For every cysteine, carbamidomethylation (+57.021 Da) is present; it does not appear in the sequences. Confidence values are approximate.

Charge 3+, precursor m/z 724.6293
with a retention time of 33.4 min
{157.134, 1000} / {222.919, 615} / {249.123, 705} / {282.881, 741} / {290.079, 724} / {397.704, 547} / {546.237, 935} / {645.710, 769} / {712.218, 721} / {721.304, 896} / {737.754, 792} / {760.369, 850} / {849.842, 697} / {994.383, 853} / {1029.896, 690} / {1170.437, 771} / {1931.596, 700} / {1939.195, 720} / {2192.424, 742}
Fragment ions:
157.134  a2
546.237  y10++
760.369  y7
849.842  y15++
994.383  y17++
1029.896  y18++
Best match: IACEEEFSDSEDEGEGGRR - strong
Mass error: -2.2 ppm
Bond coverage: 5 of 18
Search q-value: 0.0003
From protein: Histone deacetylase 1 (HDAC1, A0A671WHX6)
Residues: 415-433
Measured neutral mass: 2170.866 Da
Order not fixed by the main ion series: C3-E4, E5-D9, S10-D12, E13-R19

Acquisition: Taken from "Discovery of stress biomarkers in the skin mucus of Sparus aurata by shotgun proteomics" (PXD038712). The sample is from Sparus aurata. Sample details: material: skin mucus; treatment: hypoxia. Enzyme: trypsin. Spectrometer: Q Exactive.